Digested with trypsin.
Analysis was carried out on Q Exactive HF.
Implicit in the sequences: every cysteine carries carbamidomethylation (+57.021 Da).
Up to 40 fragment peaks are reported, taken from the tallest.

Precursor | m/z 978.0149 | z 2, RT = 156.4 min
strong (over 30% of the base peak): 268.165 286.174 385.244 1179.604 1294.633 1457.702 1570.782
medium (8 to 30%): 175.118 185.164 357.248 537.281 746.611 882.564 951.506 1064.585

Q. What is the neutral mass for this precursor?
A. M = (m/z − 1.00728) × 2 = 1954.015 Da.

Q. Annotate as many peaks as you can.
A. 268.165 (b3-H2O), 1457.702 (y12), 1570.782 (y13), 385.244 (b4), 286.174 (b3), 1179.604 (y10), 1294.633 (y11), 357.248 (a4), 1064.585 (y9), 951.506 (y8), 537.281 (y4), 175.118 (y1)

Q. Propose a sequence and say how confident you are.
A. ATLVIYDDLSKQAQAYR - secure

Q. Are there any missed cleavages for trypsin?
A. The peptide has 1, after K11.

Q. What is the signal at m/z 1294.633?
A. At m/z 1294.633 the ion is y11, which denotes the last 11 residues (DDLSKQAQAYR), charge 1+.